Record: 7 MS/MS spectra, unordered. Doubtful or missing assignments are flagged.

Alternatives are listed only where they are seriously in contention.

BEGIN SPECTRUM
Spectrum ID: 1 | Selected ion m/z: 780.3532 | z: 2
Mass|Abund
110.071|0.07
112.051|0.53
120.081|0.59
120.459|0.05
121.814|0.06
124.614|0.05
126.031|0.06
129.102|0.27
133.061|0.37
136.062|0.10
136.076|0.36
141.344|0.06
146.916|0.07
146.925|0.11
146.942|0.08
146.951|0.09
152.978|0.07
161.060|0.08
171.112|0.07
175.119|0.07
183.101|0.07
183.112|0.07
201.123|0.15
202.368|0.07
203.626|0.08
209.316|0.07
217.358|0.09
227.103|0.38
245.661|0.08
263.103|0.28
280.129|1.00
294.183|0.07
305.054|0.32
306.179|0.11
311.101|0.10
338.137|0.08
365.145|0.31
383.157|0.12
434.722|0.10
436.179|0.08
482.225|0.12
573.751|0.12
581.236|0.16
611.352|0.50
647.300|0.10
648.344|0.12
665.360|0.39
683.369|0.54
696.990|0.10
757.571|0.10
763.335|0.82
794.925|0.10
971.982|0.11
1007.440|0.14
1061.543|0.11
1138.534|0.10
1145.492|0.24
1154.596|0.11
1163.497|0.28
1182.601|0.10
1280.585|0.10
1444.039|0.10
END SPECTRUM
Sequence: KVS[+79.9663]ADSIPESSVFN [75%] or KVSADS[+79.9663]IPESSVFN [15%]
Fragment ions (top candidate):
y2: 280.129
b7-18: 763.335
imm F: 120.081
b7-98: 683.369
int PE: 227.103
y1: 133.061
y2-17: 263.103
b11-18: 1163.497
b5: 581.236
int SI: 201.123
b9: 1007.440
b12-98: 1182.601
b12: 1280.585
int PESSVF: 647.300
int SI-18: 183.112

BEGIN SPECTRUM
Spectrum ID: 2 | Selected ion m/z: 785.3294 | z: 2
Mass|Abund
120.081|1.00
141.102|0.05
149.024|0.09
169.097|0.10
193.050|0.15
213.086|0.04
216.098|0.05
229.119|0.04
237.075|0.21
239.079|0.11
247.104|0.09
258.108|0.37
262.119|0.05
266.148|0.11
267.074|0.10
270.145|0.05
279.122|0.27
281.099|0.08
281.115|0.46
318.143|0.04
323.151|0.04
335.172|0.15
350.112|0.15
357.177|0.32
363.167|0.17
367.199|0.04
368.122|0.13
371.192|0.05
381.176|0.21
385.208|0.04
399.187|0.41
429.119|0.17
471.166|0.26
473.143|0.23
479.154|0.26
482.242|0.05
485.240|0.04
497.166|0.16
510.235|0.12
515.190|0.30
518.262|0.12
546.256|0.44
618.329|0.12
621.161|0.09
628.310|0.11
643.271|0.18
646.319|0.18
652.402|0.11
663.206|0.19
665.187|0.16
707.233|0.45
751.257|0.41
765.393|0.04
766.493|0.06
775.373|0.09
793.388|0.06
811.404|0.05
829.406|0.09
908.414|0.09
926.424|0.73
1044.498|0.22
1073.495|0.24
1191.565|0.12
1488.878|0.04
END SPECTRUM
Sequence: S[+79.9663]VTEFPSVTGGFFD [99%]
Precursor error: +0.4 ppm
Share of listed intensity explained: 47%
Fragment ions:
imm F: 120.081
y9: 926.424
y2: 281.115
b5-98: 546.256
b4-98: 399.187
b4-18: 479.154
y10: 1073.495
b11-98: 1044.498
y6: 643.271
int TGGF: 363.167
b4: 497.166
b3-18: 350.112
b3: 368.122
b12-98: 1191.565
a2: 239.079
b2: 267.074
b2-98: 169.097
y9-18: 908.414
b3-98: 270.145
int TGG: 216.098
int GGF: 262.119
int PSVT: 385.208

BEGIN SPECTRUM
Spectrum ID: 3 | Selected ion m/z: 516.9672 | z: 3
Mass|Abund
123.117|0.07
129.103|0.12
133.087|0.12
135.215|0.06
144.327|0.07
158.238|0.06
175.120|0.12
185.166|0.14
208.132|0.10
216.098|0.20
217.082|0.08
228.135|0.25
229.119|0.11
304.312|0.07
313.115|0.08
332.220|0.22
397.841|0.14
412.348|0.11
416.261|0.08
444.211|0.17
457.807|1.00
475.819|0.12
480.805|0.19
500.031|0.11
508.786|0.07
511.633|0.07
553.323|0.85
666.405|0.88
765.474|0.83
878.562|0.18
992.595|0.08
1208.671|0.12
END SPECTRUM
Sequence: AGVIDTNLVLHQLR [99%]
Precursor error: +0.9 ppm
Share of listed intensity explained: 57%
Fragment ions:
y5: 666.405
y4: 553.323
y6: 765.474
b3: 228.135
int TN: 216.098
y7: 878.562
int IDTN: 444.211
y10: 1208.671
y1: 175.120
int ID: 229.119
y8: 992.595
y3: 416.261
int DT: 217.082

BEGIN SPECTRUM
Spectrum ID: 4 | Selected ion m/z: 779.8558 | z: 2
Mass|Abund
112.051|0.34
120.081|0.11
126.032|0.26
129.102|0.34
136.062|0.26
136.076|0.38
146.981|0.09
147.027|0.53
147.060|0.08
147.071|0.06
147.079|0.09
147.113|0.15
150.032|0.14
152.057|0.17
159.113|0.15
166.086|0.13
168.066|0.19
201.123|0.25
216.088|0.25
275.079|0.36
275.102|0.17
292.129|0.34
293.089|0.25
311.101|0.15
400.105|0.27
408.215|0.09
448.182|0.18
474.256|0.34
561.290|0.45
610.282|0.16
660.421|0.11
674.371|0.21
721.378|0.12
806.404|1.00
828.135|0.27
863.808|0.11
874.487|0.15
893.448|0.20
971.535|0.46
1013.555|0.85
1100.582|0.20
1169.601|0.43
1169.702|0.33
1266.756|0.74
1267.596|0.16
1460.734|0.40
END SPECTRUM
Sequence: YQS[+79.9663]SPEILSPTEK [75%] or YQSS[+79.9663]PEILSPTEK [25%]
Fragment ions (top candidate):
y9: 1013.555
y5: 561.290
y11-98: 1169.601
imm Y: 136.076
b2: 292.129
y4: 474.256
y1-18: 129.102
y6: 674.371
y10: 1100.582
b4-98: 448.182
b2-17: 275.102
y11: 1267.596
y1: 147.113

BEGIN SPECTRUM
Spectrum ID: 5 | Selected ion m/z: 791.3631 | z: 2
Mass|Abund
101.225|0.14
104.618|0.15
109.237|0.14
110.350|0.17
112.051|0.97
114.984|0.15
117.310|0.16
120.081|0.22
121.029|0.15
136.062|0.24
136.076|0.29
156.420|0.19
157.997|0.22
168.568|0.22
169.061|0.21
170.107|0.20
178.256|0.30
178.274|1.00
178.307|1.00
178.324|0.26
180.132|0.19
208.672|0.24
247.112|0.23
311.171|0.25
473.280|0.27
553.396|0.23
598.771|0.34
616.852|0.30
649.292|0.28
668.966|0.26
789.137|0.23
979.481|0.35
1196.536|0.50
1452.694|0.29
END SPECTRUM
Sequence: EQQHKGQDNMPNR [60%]
Fragment ions:
b10: 1196.536
b10^2+: 598.771
y12: 1452.694

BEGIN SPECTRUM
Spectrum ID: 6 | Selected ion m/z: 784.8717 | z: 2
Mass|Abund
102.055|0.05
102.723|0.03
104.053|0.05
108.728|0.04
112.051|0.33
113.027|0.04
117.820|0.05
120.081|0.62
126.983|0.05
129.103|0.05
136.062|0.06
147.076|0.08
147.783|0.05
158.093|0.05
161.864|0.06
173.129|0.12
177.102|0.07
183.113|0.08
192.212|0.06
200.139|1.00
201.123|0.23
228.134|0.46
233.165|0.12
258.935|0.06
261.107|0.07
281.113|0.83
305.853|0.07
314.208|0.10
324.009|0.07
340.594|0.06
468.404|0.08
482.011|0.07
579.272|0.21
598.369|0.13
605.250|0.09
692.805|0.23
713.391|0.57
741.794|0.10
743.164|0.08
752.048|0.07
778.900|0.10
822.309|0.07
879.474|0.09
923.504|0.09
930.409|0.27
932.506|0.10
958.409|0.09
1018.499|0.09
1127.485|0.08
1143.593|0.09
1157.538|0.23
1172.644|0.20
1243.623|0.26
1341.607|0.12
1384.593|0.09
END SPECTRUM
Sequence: NITIRDPS[+79.9663]PTLFD [98%]
Precursor error: +0.3 ppm
Share of listed intensity explained: 53%
Fragment ions:
a2: 200.139
y2: 281.113
imm F: 120.081
b6: 713.391
b2: 228.134
y11-98: 1243.623
b10-18: 1157.538
b10-18^2+: 579.272
b5: 598.369
y11: 1341.607
b8-98: 879.474
y9: 1127.485

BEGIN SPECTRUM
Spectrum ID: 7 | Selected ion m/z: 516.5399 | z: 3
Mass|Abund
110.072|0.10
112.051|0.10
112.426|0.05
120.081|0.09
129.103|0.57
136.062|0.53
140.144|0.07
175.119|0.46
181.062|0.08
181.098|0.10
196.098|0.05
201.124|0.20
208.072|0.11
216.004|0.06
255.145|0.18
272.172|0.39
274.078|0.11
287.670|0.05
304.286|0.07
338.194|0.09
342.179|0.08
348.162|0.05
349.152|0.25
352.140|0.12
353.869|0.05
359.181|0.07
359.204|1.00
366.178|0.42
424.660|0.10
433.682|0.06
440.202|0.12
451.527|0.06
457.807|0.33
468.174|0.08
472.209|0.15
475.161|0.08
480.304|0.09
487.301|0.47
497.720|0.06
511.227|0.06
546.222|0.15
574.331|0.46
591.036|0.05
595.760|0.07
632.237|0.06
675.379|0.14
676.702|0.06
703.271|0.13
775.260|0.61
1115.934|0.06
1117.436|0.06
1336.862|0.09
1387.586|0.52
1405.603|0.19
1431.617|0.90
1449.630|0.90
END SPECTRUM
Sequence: SEQYSSYY[+79.9663]TSPR [60%] or SEQYS[+79.9663]SYYTSPR [10%] or S[+79.9663]EQYSSYYTSPR [5%] or SEQYSS[+79.9663]YYTSPR [5%]
Fragment ions (top candidate):
y3: 359.204
y1: 175.119
y2: 272.172
y2-17: 255.145
y5: 703.271
y5^2+: 352.140
y6-18^2+: 424.660
y7-18^2+: 468.174
y3-17: 342.179
y6^2+: 433.682

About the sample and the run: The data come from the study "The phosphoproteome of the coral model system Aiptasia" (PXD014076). Material from Exaiptasia diaphana was analysed. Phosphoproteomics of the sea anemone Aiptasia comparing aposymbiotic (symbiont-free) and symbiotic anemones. Urea lysis, FASP trypsin/Lys-C digestion, high pH reversed-phase fractionation, TiO2 phosphopeptide enrichment, nanoLC on C18 with Q Exactive HF (DDA) or Orbitrap Fusion Lumos (DIA). Sample details: material: whole anemones; extract: TiO2 phosphopeptide enrichment after high pH fractionation. Peptides were produced with trypsin as the protease. Note that fragments of known charge are reported as if singly charged.